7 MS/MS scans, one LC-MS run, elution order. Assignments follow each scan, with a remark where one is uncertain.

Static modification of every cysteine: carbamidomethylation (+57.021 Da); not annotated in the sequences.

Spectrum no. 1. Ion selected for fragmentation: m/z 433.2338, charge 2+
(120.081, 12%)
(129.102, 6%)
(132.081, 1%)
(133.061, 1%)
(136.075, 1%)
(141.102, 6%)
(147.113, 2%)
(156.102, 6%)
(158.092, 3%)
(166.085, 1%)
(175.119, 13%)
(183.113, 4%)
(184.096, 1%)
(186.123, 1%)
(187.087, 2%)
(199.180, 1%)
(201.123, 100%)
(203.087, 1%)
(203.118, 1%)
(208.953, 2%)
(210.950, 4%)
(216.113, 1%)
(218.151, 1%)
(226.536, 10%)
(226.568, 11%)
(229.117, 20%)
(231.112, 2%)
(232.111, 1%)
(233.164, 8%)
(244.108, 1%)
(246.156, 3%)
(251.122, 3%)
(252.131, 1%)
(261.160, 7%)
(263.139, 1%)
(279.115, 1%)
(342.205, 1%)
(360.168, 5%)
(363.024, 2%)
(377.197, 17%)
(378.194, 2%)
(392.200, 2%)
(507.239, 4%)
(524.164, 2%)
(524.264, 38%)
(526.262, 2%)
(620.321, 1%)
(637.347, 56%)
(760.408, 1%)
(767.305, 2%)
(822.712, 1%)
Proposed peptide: DILFMAR (0.99)
Residues whose order the peaks leave open: D1-I2
Peaks accounted for:
- 120.081: Imm-F
- 158.092: y(1)-NH3
- 175.119: y(1)
- 201.123: a(2)
- 203.087: int MA
- 229.117: b(2)
- 233.164: int LF-CO
- 246.156: y(2)
- 251.122: int FM-CO
- 261.160: int LF
- 279.115: int FM
- 342.205: b(3)
- 360.168: y(3)-NH3
- 377.197: y(3)
- 392.200: int LFM
- 507.239: y(4)-NH3
- 524.264: y(4)
- 637.347: y(5)

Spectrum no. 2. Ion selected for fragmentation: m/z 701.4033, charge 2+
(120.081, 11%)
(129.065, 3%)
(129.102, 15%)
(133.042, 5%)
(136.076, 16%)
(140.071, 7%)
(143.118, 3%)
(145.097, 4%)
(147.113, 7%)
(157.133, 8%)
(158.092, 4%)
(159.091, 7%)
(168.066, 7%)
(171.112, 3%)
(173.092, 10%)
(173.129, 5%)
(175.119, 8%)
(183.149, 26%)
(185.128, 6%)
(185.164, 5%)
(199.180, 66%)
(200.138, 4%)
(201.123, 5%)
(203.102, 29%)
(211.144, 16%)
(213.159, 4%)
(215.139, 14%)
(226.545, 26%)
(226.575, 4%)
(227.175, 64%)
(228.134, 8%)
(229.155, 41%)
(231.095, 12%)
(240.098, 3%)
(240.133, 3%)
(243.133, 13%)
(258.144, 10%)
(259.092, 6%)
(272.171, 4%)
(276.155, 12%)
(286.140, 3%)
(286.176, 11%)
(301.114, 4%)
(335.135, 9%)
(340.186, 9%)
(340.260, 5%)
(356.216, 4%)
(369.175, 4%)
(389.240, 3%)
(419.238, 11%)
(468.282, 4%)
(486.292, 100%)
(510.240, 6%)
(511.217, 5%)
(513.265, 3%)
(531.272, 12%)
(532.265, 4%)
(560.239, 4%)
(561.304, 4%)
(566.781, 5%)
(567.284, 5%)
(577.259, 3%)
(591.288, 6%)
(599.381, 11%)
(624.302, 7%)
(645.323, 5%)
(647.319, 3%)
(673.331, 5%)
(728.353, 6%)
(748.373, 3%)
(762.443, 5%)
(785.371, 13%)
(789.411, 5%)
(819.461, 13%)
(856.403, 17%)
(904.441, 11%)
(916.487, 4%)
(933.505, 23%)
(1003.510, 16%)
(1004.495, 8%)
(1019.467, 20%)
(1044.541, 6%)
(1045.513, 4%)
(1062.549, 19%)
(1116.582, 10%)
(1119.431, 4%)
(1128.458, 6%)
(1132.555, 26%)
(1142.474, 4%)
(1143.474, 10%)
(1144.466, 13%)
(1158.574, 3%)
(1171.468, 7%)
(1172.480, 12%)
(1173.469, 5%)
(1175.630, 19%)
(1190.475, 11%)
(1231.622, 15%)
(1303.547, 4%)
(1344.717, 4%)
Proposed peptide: ILLENGYIPIEK (0.50); or ILLENGYIPLEK (0.50)
Mass alone cannot separate the I and L versions.
Peaks accounted for, taking the likeliest candidate:
- 129.102: y(1)-H2O
- 136.076: Imm-Y
- 147.113: y(1)
- 199.180: a(2)
- 227.175: b(2)
- 258.144: y(2)-H2O
- 276.155: y(2)
- 301.114: int ENG
- 335.135: int NGY
- 340.186: int PIE
- 340.260: b(3)
- 356.216: int LLE
- 389.240: y(3)
- 468.282: y(4)-H2O
- 486.292: y(4)
- 599.381: y(5)
- 762.443: y(6)
- 819.461: y(7)
- 933.505: y(8)
- 1044.541: y(9)-H2O
- 1045.513: y(9)-NH3
- 1062.549: y(9)
- 1175.630: y(10)
Probably mixed in: TEQGDLNLVLYAGHGDFPR/3 at m/z 701.35, with y(1) 175.119, b(2) 231.095, y(2) 272.171, y(3) 419.238, y(5) 591.288, y(7) 785.371, y(8) 856.403, y(9) 1019.467, y(10) 1132.555, y(11) 1231.622

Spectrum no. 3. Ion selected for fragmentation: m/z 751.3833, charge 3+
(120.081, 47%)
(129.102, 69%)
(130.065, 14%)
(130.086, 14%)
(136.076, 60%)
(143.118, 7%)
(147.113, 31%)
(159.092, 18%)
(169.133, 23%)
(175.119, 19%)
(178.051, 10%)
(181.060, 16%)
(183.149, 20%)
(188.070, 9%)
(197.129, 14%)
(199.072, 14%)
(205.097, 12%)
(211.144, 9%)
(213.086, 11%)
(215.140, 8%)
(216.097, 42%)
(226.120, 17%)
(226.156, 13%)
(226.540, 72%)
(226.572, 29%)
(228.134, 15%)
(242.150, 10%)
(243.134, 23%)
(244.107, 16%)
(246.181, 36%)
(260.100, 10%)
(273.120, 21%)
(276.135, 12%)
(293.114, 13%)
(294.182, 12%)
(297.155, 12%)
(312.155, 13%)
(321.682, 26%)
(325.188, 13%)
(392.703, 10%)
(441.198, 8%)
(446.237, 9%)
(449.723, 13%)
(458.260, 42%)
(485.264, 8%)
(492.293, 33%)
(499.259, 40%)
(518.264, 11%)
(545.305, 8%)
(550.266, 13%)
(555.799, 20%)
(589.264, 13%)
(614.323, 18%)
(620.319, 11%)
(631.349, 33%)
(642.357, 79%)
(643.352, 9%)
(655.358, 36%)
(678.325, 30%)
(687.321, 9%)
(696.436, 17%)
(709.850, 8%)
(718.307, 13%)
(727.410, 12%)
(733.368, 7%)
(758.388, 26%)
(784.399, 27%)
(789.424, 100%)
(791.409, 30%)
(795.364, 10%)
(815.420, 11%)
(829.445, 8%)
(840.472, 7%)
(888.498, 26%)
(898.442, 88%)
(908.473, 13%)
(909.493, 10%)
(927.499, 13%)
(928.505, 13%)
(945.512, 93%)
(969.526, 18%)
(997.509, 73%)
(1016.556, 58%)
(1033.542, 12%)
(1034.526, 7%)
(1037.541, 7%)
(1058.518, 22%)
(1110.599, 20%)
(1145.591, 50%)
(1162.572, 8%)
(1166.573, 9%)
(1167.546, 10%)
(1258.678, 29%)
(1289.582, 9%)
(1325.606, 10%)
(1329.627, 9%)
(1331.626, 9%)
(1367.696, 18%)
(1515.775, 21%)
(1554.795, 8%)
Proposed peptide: M[Oxidation]KELIPQAYEELIQIM[Oxidation]DR (0.90)
Residues whose order the peaks leave open: M1-K2, E3-L4, P6-A8, E11-L12, M16-D17
Peaks accounted for:
- 136.076: Imm-Y
- 175.119: y(1)
- 273.120: y(2)-NH3
- 276.135: b(2)
- 518.264: b(4)
- 550.266: y(4)
- 614.323: b(5)-NH3
- 631.349: b(5)
- 678.325: y(5)
- 727.410: y(6)-CH4SO
- 791.409: y(6)
- 908.473: b(15)(2+)
- 909.493: b(8)-H2O
- 927.499: b(8)
- 928.505: b(8)+i
- 1033.542: y(8)
- 1162.572: y(9)
- 1331.626: b(11)-NH3

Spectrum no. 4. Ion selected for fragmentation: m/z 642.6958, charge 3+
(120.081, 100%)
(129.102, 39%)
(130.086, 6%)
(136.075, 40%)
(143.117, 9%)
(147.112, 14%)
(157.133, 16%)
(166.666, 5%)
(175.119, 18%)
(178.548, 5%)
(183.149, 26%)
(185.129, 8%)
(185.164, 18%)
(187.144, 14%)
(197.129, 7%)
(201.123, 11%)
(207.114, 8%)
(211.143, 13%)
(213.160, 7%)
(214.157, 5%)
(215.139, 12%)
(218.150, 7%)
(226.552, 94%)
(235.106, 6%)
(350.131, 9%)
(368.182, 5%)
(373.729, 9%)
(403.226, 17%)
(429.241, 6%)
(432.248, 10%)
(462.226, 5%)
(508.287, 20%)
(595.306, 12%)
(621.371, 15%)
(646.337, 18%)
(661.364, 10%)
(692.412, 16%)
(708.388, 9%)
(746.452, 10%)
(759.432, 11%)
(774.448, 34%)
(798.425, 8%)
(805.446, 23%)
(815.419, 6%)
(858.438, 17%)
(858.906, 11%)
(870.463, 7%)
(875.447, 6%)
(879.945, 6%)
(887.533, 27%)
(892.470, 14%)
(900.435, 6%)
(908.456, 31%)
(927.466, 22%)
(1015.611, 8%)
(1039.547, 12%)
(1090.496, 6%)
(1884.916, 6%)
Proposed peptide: IIRDYLIFSPLYGEVK (0.99)
Residues whose order the peaks leave open: I1-Y5, G13-V15
Peaks accounted for:
- 120.081: Imm-F
- 129.102: y(1)-H2O
- 130.086: y(1)-NH3
- 136.075: Imm-Y
- 147.112: y(1)
- 350.131: int YGE
- 403.226: y(7)(2+)
- 432.248: y(4)
- 595.306: y(5)
- 661.364: b(5)
- 708.388: y(6)
- 746.452: a(6)
- 774.448: b(6)
- 805.446: y(7)
- 875.447: y(8)-NH3
- 887.533: b(7)
- 892.470: y(8)
- 1039.547: y(9)

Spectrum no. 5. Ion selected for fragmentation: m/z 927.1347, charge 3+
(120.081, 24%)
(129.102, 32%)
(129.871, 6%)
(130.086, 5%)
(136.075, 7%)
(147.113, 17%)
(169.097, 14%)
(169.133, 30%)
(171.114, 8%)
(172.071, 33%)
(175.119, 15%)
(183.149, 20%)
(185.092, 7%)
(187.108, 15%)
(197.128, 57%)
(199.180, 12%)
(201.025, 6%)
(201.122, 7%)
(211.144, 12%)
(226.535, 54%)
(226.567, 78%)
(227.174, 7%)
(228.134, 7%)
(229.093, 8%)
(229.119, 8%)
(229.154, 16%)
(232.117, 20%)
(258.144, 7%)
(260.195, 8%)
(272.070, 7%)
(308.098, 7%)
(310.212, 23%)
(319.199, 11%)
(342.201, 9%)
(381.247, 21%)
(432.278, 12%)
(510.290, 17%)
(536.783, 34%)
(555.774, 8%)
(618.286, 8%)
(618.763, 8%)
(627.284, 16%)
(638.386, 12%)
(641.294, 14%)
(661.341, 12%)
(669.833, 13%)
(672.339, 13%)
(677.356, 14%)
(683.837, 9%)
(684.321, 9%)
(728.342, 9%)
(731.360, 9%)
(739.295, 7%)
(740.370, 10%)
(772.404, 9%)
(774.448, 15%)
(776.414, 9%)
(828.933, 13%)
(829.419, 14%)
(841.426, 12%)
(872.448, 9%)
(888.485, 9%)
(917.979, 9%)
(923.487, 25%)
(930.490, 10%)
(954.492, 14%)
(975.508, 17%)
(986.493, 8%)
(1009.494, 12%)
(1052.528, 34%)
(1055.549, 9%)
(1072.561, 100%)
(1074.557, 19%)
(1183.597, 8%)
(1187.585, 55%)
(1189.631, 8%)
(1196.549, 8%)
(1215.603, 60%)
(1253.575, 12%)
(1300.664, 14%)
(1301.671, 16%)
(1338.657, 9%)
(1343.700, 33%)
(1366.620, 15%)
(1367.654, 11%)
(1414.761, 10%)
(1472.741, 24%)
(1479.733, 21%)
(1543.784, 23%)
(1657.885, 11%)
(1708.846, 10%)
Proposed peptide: NGGPAEIFSHGEGLLIDPSNINDIATK (0.99)
Residues whose order the peaks leave open: N1-G2, P4-E12, N22-D23, A25-T26
Peaks accounted for:
- 120.081: Imm-F
- 129.102: y(1)-H2O
- 130.086: y(1)-NH3
- 147.113: y(1)
- 172.071: b(2)
- 229.093: b(3)
- 319.199: y(3)
- 342.201: int LID
- 432.278: y(4)
- 536.783: y(10)(2+)
- 618.286: b(13)-H2O(2+)
- 618.763: b(13)-NH3(2+)
- 627.284: b(13)(2+)
- 661.341: y(6)
- 731.360: b(15)-H2O(2+)
- 740.370: b(15)(2+)
- 774.448: y(7)
- 888.485: y(8)
- 975.508: y(9)
- 1055.549: y(10)-NH3
- 1072.561: y(10)
- 1183.597: y(22)-NH3(2+)
- 1187.585: y(11)
- 1196.549: b(12)
- 1253.575: b(13)
- 1300.664: y(12)
- 1301.671: y(12)+i
- 1366.620: b(14)
- 1479.733: b(15)

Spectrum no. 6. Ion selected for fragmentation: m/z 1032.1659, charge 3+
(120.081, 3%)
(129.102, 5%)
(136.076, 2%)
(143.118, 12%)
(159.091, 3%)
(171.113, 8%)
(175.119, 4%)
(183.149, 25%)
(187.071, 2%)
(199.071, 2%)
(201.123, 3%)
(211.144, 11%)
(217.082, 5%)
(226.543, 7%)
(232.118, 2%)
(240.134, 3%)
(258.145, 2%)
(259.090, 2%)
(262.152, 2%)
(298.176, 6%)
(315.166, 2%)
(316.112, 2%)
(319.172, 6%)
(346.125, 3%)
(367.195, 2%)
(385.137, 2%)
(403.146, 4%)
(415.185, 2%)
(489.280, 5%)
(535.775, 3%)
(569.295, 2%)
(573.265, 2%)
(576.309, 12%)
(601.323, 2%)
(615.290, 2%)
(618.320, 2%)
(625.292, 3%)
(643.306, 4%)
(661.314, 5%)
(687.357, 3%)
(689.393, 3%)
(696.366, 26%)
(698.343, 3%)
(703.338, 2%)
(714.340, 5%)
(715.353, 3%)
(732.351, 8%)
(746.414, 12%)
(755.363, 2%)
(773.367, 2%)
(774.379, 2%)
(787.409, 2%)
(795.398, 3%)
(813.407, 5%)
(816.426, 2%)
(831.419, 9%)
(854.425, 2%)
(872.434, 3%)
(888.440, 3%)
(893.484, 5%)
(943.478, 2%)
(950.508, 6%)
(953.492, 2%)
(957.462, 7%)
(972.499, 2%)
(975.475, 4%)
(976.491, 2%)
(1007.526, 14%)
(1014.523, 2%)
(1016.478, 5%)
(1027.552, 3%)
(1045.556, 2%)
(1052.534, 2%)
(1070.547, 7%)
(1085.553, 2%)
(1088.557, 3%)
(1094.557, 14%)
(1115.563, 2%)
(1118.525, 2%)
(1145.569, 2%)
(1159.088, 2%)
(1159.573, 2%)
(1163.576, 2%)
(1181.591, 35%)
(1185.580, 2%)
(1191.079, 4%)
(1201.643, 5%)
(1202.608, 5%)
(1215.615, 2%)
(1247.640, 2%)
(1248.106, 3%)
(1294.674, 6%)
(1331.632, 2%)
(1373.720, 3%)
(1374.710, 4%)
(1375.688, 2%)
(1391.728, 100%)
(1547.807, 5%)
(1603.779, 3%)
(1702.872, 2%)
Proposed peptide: GIEDWLFNM[Oxidation]GITEKLESVGFNEGHVEK (0.90)
Residues whose order the peaks leave open: G1-I2, E3-D4, F7-N8, M9-L15, E16-S17, G19-N21, G23-K27
Peaks accounted for:
- 120.081: Imm-F
- 129.102: y(1)-H2O
- 143.118: a(2)
- 159.091: Imm-W
- 171.113: b(2)
- 258.145: y(2)-H2O
- 415.185: b(4)
- 569.295: y(5)
- 698.343: y(6)
- 714.340: b(6)
- 957.462: b(8)-H2O
- 975.475: b(8)
- 1016.478: y(9)
- 1115.563: y(10)
- 1159.088: y(21)-CH4SO(2+)
- 1191.079: y(21)(2+)
- 1215.615: y(22)-CH4SO(2+)
- 1247.640: y(22)(2+)
- 1331.632: y(12)

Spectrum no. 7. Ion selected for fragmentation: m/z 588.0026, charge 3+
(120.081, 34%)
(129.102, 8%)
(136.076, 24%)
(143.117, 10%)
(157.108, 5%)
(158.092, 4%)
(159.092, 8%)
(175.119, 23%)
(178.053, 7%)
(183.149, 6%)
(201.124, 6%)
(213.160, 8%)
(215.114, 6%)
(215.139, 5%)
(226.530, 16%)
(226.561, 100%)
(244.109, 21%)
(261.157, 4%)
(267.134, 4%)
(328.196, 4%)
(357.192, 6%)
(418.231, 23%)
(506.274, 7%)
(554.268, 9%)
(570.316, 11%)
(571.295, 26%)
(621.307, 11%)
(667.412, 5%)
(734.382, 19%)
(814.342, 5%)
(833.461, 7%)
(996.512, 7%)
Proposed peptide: IVQNVLVYVLDMSLR (0.99)
Residues whose order the peaks leave open: I1-V2, Q3-L6, M12-L14
Peaks accounted for:
- 136.076: Imm-Y
- 157.108: y(1)-H2O
- 158.092: y(1)-NH3
- 175.119: y(1)
- 213.160: b(2)
- 506.274: y(4)
- 621.307: y(5)
- 667.412: b(6)
- 734.382: y(6)
- 833.461: y(7)
- 996.512: y(8)

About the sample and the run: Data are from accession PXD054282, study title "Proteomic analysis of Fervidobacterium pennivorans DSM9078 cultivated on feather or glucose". Sample organism: Fervidobacterium pennivorans DSM 9078. Sample conditions: strain: DSM 9078; genome: CP003260. The protein sample was treated with trypsin for digestion. MS used: Orbitrap Exploris 480.